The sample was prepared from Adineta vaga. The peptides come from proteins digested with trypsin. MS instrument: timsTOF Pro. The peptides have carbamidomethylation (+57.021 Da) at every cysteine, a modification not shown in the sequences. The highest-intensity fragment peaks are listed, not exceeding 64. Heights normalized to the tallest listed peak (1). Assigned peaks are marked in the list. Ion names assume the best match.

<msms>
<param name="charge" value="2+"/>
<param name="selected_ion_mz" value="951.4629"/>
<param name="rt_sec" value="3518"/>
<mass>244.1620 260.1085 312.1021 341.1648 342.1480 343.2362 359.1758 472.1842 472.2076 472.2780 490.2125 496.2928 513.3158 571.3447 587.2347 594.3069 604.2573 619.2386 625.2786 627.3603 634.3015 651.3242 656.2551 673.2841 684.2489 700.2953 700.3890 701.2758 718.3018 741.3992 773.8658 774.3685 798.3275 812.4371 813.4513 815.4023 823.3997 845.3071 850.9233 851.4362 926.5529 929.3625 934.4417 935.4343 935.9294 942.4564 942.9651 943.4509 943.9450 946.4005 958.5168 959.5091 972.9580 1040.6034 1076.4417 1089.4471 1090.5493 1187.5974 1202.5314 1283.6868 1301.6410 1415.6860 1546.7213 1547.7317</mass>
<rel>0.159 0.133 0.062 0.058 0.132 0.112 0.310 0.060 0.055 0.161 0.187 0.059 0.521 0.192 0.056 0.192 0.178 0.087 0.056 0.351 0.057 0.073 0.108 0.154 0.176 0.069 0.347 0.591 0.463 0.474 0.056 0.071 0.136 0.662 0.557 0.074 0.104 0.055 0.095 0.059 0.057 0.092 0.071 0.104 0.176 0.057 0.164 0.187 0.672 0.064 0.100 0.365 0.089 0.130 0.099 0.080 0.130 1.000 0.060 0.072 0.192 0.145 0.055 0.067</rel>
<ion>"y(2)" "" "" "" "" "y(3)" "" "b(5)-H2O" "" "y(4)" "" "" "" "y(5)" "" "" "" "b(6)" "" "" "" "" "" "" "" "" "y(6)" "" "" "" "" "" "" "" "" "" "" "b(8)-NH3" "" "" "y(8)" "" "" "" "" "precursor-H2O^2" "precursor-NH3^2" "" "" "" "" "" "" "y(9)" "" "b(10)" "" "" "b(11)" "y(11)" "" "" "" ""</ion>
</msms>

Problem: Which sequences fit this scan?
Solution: AMASEENENLIEVEVPK
Assignment confidence: almost certain, 99%
Other contenders: -